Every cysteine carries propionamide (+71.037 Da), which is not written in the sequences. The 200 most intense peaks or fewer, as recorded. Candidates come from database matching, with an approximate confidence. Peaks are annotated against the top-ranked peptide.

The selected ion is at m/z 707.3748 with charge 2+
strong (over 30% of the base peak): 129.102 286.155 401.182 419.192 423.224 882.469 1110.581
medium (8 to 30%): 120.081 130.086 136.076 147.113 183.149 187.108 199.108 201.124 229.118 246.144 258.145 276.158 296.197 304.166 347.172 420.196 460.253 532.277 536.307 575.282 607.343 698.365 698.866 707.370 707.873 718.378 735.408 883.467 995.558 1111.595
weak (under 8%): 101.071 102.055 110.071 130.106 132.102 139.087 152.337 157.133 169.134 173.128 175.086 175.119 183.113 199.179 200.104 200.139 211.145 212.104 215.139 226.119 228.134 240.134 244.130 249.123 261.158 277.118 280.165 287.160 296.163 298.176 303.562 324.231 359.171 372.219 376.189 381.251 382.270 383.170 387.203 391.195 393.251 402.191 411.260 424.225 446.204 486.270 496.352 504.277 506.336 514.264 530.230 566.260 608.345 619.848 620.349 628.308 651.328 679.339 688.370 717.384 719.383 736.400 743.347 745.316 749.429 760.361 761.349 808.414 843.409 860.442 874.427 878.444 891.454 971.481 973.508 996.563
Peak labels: 147.113 y1, 276.158 y2, 423.224 y3, 536.307 y4, 607.343 y5, 735.408 y6, 882.469 y7, 995.558 y8, 1110.581 y9, 619.848 y10²⁺, 304.166 b2, 419.192 b3, 532.277 b4, 679.339 b5, 878.444 b7, 129.102 y1-H2O, 130.086 y1-NH3, 258.145 y2-H2O, 717.384 y6-H2O, 718.378 y6-NH3, 286.155 b2-H2O, 401.182 b3-H2O, 514.264 b4-H2O, 860.442 b7-H2O, 973.508 b8-H2O, 391.195 a3, 698.365 parent-H2O²⁺, 707.370 parent²⁺, 200.104 QA internal, 201.124 DI-CO internal, 229.118 DI internal, 244.130 KD internal, 249.123 FE-CO internal, 261.158 IF internal, 277.118 FE internal, 347.172 FQA internal, 376.189 DIF internal, 460.253 IFQA internal, 101.071 immonium Q, 102.055 immonium E, 120.081 immonium F, 130.106 y1-H2O isotope, 287.160 b2-H2O isotope, 420.196 b3 isotope, 424.225 y3 isotope, 608.345 y5 isotope, 620.349 y10²⁺ isotope, 698.866 parent-H2O²⁺ isotope, 707.873 parent²⁺ isotope, 719.383 y6-NH3 isotope, 883.467 y7 isotope, 996.563 y8 isotope, 1111.595 y9 isotope
Putative peptide: (+27.99)-FKDIFQAIFEK
How sure: highly likely, 90%
Modifications: formylation on the N-terminus | Chemical formula: C69H100N14O18 | Monoisotopic mass: 1412.7340 Da | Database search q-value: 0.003 | Protein: Isocitrate dehydrogenase [NADP], mitochondrial (IDH2, Q04467) | Residues: 262-272 | Organism: Bos taurus | Observed mass: 1412.735 Da | Residues the ladder does not order: none

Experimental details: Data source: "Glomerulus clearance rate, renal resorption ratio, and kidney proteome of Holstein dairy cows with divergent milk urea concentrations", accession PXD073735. The sample analysed here came from Bos taurus. Experimental condition: strain: German Holstein; material: kidney cortex and medulla; medium: total mixed ration, 15% crude protein. Digestion enzyme: trypsin. The peptides were measured on Q Exactive HF.